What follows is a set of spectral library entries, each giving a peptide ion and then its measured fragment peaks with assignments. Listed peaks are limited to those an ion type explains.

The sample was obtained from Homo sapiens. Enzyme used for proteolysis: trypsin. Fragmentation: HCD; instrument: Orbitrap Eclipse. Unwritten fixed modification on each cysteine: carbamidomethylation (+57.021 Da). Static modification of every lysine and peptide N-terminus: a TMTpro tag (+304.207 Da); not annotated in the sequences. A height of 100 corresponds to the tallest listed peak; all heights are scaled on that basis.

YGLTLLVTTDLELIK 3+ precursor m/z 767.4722
136.076 / 6 = Imm-Y
183.113 / 4 = internal VT-H2O
197.128 / 9 = internal LT-H2O
201.123 / 15 = internal VT
213.160 / 6 = internal LV
215.139 / 6 = internal LT
217.082 / 4 = internal TD
243.134 / 10 = internal LE
300.119 / 9 = internal TTD-H2O
305.215 / 10 = tag ion
318.130 / 7 = internal TTD
358.161 / 5 = internal DLE
451.321 / 83 = y1
468.279 / 6 = b1
525.299 / 12 = b2
564.405 / 58 = y2
610.386 / 5 = a3
638.384 / 24 = b3
677.488 / 28 = y3
721.421 / 38 = b4-H2O
739.431 / 57 = b4
806.530 / 9 = y4
824.520 / 6 = a5
834.505 / 15 = b5-H2O
852.515 / 100 = b5
965.600 / 58 = b6
1064.668 / 19 = b7
Confidence: confident

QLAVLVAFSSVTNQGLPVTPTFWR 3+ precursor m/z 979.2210
120.081 / 17 = Imm-F
159.091 / 5 = Imm-W
169.133 / 8 = internal PV-CO
171.112 / 5 = internal AV
175.119 / 14 = y1
181.097 / 4 = internal TP-H2O
197.128 / 11 = internal PV
199.107 / 4 = internal TP
216.097 / 4 = internal TN
243.108 / 6 = internal NQ
284.197 / 5 = internal LAV
298.176 / 9 = internal PVT
300.131 / 6 = internal NQG
328.165 / 4 = internal PTF-H2O
344.171 / 5 = y2-NH3
346.176 / 4 = internal PTF
361.198 / 8 = y2
433.273 / 20 = b1
546.358 / 17 = b2
617.395 / 55 = b3
688.468 / 5 = a4
689.341 / 7 = y5-NH3
706.367 / 35 = y5
716.463 / 100 = b4
790.389 / 4 = y6-NH3
801.551 / 5 = a5
807.415 / 17 = y6
829.547 / 80 = b5
906.482 / 4 = y7
928.616 / 36 = b6
986.512 / 7 = y8-NH3
999.653 / 28 = b7
1003.536 / 85 = y8
1116.618 / 6 = y9
1146.720 / 5 = b8
1173.639 / 22 = y10
1301.703 / 4 = y11
1415.742 / 4 = y12
1416.743 / 5 = y12+i
1516.791 / 8 = y13
1517.790 / 9 = y13+i
Confidence: confident